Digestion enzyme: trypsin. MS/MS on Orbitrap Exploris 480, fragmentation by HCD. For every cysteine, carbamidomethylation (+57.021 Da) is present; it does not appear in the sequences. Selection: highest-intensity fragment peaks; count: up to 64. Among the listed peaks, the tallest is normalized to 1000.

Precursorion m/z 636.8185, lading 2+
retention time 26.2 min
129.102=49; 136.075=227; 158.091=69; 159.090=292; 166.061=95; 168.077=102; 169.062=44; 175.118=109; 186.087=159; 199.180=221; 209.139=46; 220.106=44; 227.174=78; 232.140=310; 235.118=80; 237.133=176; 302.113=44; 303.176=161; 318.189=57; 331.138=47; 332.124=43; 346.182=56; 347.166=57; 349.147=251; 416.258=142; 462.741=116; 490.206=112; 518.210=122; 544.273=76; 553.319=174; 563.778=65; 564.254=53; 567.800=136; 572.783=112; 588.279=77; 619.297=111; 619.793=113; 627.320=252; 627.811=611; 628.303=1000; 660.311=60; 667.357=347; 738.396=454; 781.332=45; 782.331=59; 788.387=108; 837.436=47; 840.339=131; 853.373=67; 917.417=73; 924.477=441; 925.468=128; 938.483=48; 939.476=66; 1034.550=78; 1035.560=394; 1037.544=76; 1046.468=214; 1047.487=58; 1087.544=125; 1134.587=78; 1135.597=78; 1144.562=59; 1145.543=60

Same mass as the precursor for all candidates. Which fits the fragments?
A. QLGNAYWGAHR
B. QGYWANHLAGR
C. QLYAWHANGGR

B, that is, QGYWANHLAGR. In terms of matched b and y ions, the counts are 3 for A, 15 for B and 4 for C.

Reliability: strong, 90%
Peak labels: 136.075 (Y immonium); 158.091 (a2); 159.090 (W immonium); 168.077 (b2-H2O); 169.062 (b2-NH3); 175.118 (y1); 186.087 (b2); 232.140 (y2); 303.176 (y3); 331.138 (b3-H2O); 332.124 (b3-NH3); 349.147 (b3); 416.258 (y4); 462.741 (y8^2); 544.273 (y9^2); 553.319 (y5); 572.783 (y10^2); 627.811 (parent-H2O^2); 628.303 (parent-NH3^2); 667.357 (y6); 738.396 (y7); 840.339 (b7-NH3); 924.477 (y8); 1087.544 (y9); 1144.562 (y10)